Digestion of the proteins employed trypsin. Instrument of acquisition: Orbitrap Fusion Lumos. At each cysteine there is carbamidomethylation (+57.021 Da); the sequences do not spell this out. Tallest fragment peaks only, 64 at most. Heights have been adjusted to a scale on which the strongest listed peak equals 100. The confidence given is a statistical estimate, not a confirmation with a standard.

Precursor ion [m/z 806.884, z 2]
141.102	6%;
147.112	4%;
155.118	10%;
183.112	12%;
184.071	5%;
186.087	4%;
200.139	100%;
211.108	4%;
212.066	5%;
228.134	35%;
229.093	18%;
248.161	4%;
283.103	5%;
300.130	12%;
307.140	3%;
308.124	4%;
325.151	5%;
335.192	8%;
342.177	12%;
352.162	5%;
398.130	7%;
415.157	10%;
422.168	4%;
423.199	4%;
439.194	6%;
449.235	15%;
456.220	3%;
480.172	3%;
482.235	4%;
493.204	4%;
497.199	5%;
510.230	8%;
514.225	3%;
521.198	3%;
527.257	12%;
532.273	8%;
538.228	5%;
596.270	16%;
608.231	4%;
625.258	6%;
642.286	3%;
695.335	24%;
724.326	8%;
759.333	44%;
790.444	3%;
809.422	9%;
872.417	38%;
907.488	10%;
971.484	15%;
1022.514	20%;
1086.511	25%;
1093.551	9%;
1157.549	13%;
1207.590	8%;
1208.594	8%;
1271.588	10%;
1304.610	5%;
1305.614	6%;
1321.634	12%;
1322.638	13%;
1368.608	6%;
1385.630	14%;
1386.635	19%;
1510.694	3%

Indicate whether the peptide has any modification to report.
Yes. Modification list: oxidation on M10.

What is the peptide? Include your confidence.
NINNADVIYM[Oxidation]NSTK - 99%

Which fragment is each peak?
200.139 = a2; 759.333 = y6; 872.417 = y7; 228.134 = b2; 1086.511 = y9; 695.335 = y6-CH4SO; 1022.514 = y9-CH4SO; 1386.635 = y12 M+1; 229.093 = NN internal; 596.270 = y5; 449.235 = y4; 971.484 = y8; 1385.630 = y12; 1322.638 = y12-CH4SO M+1; 1157.549 = y10; 1321.634 = y12-CH4SO; 527.257 = b5; 342.177 = b3; 300.130 = NNA internal; 415.157 = NNAD internal; 1271.588 = y11; 907.488 = y8-CH4SO; 1093.551 = y10-CH4SO; 532.273 = y5-CH4SO; 1208.594 = y11-CH4SO M+1; 510.230 = b5-NH3; 1207.590 = y11-CH4SO; 335.192 = y3; 724.326 = b7-NH3; 1368.608 = y12-NH3; 439.194 = b4-NH3; 625.258 = b6-NH3; 325.151 = b3-NH3; 248.161 = y2; 211.108 = b2-NH3; 186.087 = NA internal; 147.112 = y1; 642.286 = b6; 456.220 = b4

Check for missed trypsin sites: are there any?
Count: 0.

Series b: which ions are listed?
b2, b3, b4, b5 and b6.

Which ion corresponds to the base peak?
m/z 200.139: a2, the first 2 residues (NI), charge 1+, minus CO.